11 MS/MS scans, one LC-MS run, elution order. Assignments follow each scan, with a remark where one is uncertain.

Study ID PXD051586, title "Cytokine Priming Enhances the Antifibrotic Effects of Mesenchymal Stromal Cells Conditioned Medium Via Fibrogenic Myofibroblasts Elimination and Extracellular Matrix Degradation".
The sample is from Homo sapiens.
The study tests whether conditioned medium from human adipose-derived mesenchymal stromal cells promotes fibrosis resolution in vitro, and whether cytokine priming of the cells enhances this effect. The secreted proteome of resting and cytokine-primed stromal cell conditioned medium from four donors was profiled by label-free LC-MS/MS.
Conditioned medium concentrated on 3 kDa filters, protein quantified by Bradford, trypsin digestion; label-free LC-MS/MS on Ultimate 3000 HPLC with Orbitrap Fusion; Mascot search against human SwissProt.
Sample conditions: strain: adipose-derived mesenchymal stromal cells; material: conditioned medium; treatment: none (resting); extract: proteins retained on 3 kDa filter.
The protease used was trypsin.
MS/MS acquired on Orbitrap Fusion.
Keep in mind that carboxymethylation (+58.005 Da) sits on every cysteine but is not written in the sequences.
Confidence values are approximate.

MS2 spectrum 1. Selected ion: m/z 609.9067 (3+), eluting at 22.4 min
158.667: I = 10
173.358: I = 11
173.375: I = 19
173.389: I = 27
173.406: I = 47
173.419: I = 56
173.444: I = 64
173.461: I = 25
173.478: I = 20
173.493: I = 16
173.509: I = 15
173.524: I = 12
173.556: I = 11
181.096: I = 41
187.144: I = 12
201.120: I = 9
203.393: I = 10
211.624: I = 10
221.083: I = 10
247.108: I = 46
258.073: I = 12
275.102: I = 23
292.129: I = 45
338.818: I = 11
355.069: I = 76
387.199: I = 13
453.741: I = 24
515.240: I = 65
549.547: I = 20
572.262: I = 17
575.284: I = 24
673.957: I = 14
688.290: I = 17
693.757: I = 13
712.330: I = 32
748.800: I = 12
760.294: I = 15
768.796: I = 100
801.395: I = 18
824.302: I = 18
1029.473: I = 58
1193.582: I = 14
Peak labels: b2-NH3 (275.102), b2 (292.129), y3 (387.199), y9^2 (515.240), y10^2 (572.262), y5 (575.284), y12^2 (688.290), y6 (712.330), y13^2 (768.796), y9 (1029.473)
Ranking:
#1 YQCACNPGYHSTPDR (confidence 0.99)

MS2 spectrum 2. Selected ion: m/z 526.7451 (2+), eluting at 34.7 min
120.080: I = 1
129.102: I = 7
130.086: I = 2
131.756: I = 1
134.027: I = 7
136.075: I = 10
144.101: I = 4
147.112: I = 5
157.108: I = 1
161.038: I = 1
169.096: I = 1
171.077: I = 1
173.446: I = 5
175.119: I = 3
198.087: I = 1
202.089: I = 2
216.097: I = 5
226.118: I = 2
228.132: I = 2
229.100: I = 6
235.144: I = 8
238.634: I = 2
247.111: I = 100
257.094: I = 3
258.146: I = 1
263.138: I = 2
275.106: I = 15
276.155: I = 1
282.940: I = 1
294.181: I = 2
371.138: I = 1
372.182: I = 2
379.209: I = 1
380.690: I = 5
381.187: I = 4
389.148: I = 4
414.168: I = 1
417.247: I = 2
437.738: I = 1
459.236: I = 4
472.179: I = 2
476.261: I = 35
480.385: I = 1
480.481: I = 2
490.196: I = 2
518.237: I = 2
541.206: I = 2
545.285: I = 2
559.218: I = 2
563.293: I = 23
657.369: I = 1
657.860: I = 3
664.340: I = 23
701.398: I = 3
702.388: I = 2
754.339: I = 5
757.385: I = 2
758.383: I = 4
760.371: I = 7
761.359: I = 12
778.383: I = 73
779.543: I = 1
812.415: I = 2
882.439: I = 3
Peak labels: imm F (120.080), a1 (134.027), y1-H2O (157.108), y1 (175.119), int(NT-H2O) (198.087), int(NT) (216.097), int(IN) (228.132), y4^2 (238.634), a2 (247.111), b2-H2O (257.094), b2 (275.106), b3-H2O (371.138), y3 (379.209), y7-H2O^2 (380.690), b3 (389.148), y4-NH3 (459.236), y4 (476.261), b4 (490.196), precursor-NH3^2 (518.237), y5-H2O (545.285), b5-H2O (559.218), y5 (563.293), y6 (664.340), y7-H2O (760.371), y7-NH3 (761.359), y7 (778.383)
Ranking:
#1 CINTSPGFR (confidence 0.99)

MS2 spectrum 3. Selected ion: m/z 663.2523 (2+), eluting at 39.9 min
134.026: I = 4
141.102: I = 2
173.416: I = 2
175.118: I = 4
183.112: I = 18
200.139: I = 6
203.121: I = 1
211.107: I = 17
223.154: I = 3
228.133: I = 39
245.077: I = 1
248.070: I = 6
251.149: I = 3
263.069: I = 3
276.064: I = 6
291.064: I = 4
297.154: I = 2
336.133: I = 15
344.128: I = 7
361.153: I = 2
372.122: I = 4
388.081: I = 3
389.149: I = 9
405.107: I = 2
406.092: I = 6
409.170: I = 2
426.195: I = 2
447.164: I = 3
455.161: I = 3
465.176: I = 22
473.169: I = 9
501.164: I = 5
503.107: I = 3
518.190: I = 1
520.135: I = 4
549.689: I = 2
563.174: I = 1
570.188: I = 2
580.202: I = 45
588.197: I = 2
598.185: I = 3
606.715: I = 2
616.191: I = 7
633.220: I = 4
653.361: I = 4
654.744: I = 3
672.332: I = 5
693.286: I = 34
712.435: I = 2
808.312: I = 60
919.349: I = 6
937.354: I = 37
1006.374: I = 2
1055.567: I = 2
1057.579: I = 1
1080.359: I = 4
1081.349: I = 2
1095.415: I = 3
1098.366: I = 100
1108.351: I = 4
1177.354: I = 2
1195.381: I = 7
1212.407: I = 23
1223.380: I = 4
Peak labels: y1 (175.118), a2 (200.139), b2-NH3 (211.107), b2 (228.133), int(ED) (245.077), int(NC-CO) (248.070), int(CE-CO) (263.069), int(NC) (276.064), int(CE) (291.064), y2 (336.133), a3 (361.153), b3-NH3 (372.122), int(CED-H2O) (388.081), b3 (389.149), int(NCE) (405.107), int(CED) (406.092), y3-H2O (447.164), y3 (465.176), b4-NH3 (501.164), b4 (518.190), int(NCED) (520.135), y8^2 (549.689), y4-NH3 (563.174), y4 (580.202), y9^2 (606.715), b5-NH3 (616.191), b5 (633.220), precursor-NH3^2 (654.744), y5 (693.286), y6 (808.312), y7-H2O (919.349), y7 (937.354), y8-H2O (1080.359), y8-NH3 (1081.349), y8 (1098.366), y9-NH3 (1195.381), y9 (1212.407)
Ranking:
#1 LNCEDIDECR (confidence 0.99)

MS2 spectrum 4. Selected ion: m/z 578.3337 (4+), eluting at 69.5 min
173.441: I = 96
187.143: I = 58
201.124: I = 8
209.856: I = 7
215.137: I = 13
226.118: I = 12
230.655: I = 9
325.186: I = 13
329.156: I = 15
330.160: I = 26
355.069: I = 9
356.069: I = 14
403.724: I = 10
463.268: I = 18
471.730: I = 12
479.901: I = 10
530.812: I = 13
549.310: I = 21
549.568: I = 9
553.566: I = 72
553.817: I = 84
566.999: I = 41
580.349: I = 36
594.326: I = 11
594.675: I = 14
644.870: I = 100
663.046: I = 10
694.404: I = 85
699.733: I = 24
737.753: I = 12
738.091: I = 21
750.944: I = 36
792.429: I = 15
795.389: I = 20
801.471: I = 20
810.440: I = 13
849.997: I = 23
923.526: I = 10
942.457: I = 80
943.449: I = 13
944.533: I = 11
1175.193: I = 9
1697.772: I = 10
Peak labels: b3 (325.186), y13^3 (463.268), y10^2 (530.812), y21^4 (553.566), y21^4 isotope (553.817), y16^3 (566.999), y11^2 (580.349), b6-H2O (594.326), y12^2 (644.870), y13^2 (694.404), y21^3 (737.753), y21^3 isotope (738.091), y14^2 (750.944), b8-H2O (792.429), y15^2 (801.471), b8 (810.440), y16^2 (849.997), b9 (923.526)
Ranking:
#1 VPQVSTPTLVEVSRSLGKVGTR (confidence 0.90)

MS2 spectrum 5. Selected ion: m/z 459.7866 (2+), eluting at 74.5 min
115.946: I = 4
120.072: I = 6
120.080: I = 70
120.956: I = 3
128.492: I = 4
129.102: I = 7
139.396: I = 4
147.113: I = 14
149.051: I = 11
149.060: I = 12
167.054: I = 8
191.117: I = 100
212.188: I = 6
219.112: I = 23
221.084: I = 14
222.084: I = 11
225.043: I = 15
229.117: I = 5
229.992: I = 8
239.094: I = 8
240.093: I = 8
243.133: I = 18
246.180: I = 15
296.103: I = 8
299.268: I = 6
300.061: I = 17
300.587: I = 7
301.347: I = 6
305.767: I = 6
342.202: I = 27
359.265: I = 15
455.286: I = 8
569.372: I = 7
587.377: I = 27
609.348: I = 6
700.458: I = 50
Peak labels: imm F (120.080), y1-H2O (129.102), y1 (147.113), a2 (191.117), b2 (219.112), int(EV) (229.117), int(LE) (243.133), y2 (246.180), int(LEV) (342.202), y3 (359.265), int(LEVL) (455.286), y5-H2O (569.372), y5 (587.377), y6 (700.458)
Ranking:
#1 AFLEVLVK (confidence 0.80)

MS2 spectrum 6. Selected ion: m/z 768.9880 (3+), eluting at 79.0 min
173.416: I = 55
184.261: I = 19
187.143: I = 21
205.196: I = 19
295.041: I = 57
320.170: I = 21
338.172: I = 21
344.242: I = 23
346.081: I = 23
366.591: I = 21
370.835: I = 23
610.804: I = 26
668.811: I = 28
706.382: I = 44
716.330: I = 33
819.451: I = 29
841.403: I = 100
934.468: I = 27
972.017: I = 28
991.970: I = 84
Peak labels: a2 (295.041), y6 (706.382), y7 (819.451), y14^2 (841.403), y16^2 (934.468), y17^2 (991.970)
Ranking:
#1 CCDSVSEDCIKELPEYAVK (confidence 0.90)

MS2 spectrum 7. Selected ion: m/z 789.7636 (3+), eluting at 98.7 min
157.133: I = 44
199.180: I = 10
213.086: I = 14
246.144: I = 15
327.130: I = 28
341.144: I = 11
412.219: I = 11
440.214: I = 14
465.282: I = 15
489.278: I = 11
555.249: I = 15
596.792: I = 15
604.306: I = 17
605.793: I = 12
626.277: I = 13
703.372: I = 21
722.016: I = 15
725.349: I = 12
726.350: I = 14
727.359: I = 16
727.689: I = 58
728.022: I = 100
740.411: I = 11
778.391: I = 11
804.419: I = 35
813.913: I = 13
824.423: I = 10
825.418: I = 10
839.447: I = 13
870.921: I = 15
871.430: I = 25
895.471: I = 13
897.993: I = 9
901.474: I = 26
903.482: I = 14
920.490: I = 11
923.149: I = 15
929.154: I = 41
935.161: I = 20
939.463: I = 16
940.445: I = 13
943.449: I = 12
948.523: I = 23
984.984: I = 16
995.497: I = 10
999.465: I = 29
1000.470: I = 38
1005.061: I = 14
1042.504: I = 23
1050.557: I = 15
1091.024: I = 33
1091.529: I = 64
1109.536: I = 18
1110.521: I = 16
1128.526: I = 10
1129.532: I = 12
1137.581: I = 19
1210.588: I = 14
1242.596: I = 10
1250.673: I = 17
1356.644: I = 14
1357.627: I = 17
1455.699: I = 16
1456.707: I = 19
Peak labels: b4-H2O (341.144), y4 (489.278), y5 (604.306), y6 (703.372), y13^2 (740.411), y7 (804.419), y16^2 (897.993), y8 (903.482), y17^2 (948.523), y18^2 (1005.061), y9 (1050.557), y10 (1137.581), y11 (1250.673)
Ranking:
#1 GATEITTTITKLSFVTVDSNLR (confidence 0.99)

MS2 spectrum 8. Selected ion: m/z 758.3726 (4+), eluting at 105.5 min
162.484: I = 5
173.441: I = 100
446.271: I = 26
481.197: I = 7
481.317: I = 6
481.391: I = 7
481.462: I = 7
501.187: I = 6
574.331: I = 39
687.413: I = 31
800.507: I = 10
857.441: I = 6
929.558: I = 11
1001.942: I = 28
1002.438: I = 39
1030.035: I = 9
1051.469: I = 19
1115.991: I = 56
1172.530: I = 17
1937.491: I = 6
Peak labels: y4 (446.271), y5 (574.331), y6 (687.413), y7 (800.507), y8 (929.558), b17^2 (1001.942), b17^2 isotope (1002.438), b18^2 (1051.469), b19^2 (1115.991), b20^2 (1172.530)
Ranking:
#1 CDRNLVWNAGALHYSDEVEIIQGLTR (confidence 0.60)

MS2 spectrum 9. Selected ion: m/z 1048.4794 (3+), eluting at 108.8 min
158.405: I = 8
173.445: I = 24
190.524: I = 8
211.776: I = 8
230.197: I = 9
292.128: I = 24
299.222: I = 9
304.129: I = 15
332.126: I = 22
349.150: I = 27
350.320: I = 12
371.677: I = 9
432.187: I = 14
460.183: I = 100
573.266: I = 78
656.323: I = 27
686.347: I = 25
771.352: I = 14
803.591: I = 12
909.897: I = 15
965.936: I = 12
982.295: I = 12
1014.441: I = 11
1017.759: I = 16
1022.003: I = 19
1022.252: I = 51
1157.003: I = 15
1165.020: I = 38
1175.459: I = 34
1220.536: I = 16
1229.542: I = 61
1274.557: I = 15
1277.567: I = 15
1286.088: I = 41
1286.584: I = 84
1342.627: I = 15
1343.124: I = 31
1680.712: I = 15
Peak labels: int(YQ) (292.128), a3 (304.129), b3 (332.126), int(GYQ) (349.150), a4 (432.187), b4 (460.183), b5 (573.266), y5 (656.323), b6 (686.347), y6 (771.352), y16^2 (965.936), y8 (1014.441), y20^2 (1165.020), y9 (1175.459), y21-H2O^2 (1220.536), y21^2 (1229.542), y22-NH3^2 (1277.567), y22^2 (1286.088), y22^2 isotope (1286.584), y23^2 (1342.627), y23^2 isotope (1343.124), y14 (1680.712)
Ranking:
#1 [Gln->pyro-Glu]-QGYQLIEGNQVLHSFTAVCQDDGTWHR (confidence 0.90)

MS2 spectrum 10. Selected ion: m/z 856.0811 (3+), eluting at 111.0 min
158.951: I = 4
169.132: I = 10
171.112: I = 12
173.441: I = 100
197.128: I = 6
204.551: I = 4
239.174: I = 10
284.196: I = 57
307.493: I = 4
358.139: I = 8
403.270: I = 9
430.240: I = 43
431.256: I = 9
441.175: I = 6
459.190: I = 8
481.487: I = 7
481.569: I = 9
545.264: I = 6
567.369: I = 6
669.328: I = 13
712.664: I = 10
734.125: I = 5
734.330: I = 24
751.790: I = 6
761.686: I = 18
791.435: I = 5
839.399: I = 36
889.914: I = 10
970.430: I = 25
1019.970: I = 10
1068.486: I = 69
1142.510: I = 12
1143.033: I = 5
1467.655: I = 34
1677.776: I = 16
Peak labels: int(PV-CO) (169.132), b2 (171.112), int(PV) (197.128), b3 (284.196), y4 (430.240), int(PVCT) (459.190), y5 (545.264), int(PVCTPL) (669.328), y13^2 (734.330), y20^3 (761.686), y15^2 (839.399), y16^2 (889.914), y17^2 (970.430), y18^2 (1019.970), y19^2 (1068.486), y13 (1467.655), y15 (1677.776)
Ranking:
#1 GLLFPVCTPLPVEGELCHDPASR (confidence 0.99)

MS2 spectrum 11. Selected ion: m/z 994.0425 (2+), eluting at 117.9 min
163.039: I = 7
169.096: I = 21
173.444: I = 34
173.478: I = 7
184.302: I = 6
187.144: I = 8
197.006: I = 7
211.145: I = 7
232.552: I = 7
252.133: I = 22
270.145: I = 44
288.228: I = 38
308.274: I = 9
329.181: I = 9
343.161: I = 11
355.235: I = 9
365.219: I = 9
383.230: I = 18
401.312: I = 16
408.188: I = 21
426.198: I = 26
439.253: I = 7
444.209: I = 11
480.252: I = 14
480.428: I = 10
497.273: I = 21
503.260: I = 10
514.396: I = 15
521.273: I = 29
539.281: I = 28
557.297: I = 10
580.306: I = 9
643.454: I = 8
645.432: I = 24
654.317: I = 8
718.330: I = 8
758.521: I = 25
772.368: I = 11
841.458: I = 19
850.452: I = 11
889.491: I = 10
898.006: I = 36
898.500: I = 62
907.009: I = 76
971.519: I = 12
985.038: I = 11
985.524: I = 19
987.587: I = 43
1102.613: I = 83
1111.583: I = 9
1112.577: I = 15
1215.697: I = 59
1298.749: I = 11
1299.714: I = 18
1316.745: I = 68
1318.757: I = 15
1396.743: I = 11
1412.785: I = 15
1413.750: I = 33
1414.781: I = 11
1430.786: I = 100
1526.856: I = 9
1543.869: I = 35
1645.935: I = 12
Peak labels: no assignments
Ranking: unidentified